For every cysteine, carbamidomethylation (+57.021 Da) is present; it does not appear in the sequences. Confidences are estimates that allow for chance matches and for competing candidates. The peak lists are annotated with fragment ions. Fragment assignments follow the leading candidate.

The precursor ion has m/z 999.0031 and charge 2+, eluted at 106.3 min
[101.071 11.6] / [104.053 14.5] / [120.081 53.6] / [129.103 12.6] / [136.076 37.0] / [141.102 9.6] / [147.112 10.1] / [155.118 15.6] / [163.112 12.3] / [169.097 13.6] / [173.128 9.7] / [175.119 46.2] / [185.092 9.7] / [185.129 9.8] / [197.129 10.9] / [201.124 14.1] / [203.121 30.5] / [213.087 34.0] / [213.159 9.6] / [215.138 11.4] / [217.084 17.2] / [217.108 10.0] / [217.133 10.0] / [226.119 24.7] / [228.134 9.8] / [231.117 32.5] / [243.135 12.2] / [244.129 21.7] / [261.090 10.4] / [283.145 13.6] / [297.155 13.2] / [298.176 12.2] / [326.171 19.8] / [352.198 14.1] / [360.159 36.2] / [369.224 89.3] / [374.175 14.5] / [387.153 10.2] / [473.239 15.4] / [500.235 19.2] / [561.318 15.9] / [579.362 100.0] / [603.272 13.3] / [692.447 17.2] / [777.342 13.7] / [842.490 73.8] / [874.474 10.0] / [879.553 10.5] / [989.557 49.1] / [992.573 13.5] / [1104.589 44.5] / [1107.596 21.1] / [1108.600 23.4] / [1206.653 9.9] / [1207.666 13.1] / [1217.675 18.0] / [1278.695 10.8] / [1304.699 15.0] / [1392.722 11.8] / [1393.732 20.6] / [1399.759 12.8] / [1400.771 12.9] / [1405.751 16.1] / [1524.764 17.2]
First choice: no confident match
Precursor neutral mass: 1995.992 Da

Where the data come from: Digestion: trypsin. How were the ions fragmented? By HCD.